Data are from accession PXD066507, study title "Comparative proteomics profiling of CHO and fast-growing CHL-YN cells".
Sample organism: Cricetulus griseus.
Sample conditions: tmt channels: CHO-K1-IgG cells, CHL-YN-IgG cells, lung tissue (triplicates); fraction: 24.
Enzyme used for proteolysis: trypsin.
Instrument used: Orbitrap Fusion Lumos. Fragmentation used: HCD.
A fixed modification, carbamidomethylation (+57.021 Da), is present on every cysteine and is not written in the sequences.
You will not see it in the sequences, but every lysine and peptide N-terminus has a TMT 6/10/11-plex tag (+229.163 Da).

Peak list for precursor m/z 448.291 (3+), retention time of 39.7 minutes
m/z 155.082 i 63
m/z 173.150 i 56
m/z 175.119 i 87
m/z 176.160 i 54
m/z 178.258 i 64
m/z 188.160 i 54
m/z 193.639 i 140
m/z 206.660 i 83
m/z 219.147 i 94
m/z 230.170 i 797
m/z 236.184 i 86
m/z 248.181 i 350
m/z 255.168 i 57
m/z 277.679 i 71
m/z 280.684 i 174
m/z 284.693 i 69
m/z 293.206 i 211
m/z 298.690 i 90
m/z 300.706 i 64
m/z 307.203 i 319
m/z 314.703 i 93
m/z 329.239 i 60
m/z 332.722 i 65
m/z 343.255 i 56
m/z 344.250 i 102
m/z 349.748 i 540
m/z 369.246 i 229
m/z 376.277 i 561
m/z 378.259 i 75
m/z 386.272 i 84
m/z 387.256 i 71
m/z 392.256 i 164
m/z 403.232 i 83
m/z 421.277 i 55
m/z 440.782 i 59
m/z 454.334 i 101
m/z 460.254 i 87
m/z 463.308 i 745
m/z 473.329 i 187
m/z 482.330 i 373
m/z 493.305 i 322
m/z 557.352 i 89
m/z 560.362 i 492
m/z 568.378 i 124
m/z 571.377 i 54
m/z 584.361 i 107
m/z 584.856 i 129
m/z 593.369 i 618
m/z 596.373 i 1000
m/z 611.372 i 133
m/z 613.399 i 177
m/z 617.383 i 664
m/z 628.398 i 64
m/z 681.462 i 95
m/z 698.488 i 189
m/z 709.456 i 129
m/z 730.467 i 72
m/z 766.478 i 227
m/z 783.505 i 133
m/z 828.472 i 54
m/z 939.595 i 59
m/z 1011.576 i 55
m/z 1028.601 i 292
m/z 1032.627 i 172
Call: RLNIGPSK - 0.99
Mods: only the fixed ones
Chemical formula: C54[13C]8H109N15[15N]2O15
Cleavages seen: 6 of 7
Order not shown by the fragments: L2-N3
Fragment ions: y1 at 376.277, y2 at 463.308, y3 at 560.362, y3^2 at 280.684, y4 at 617.383, y5 at 730.467, b1 at 386.272, b1^2 at 193.639, b3 at 613.399, b3^2 at 307.203, b5 at 783.505, b5^2 at 392.256, b6^2 at 440.782, b2-NH3 at 482.330, b3-NH3 at 596.373, b3-NH3^2 at 298.690, b4-NH3 at 709.456, b5-NH3 at 766.478, GP internal at 155.082, intact tag at 230.170